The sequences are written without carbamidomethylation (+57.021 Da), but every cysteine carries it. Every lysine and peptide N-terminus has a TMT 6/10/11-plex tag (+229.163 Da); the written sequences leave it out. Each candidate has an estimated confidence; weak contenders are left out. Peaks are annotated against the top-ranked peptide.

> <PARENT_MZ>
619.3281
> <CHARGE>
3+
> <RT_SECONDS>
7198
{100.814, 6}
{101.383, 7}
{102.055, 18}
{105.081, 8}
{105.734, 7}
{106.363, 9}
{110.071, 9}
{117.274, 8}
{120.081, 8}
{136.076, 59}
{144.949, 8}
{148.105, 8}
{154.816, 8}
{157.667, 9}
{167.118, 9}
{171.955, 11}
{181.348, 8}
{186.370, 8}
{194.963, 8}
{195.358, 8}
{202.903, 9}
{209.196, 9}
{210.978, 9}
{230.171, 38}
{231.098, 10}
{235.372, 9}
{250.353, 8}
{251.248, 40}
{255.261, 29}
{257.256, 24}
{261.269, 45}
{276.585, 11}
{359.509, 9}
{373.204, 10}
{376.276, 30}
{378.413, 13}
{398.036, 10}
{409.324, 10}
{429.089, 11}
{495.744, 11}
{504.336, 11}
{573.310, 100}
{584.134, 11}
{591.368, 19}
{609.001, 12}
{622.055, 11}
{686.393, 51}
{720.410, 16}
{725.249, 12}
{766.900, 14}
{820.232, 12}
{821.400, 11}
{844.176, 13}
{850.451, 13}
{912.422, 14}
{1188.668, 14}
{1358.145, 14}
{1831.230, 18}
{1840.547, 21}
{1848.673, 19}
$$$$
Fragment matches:
ion	m/z
y1 +K	376.28
y2 +Q	504.34
y3 +S	591.37
y4 +E	720.41
b3 +DLD	573.31
b4 +I	686.39
imm E	102.06
imm Y	136.08
tag ion	230.17
Sequence: DLDIYGTEESQK, probability 99%
Modified residues: only the fixed ones; Elemental formula: C75[13C]8H132N16[15N]2O29; Bond coverage: 6 of 11; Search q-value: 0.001; From protein: Uncharacterized protein (MGAL_10B086313, A0A8B6H7L9); Protein positions: 52-63; Precursor neutral mass: 1854.962 Da; Residues whose order the peaks leave open: D1-D3, Y5-E8

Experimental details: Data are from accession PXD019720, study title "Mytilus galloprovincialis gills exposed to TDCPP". Sample origin: Mytilus galloprovincialis. Sample details: run type: fraction series; material: gills; mixed conditions: control, solvent control (acetone) and TDCPP 10 µg/L at 7 and 28 days; extract: high pH reversed-phase peptide fraction; fraction: fraction 2. Cleavage enzyme: trypsin. Run on LTQ Orbitrap Elite.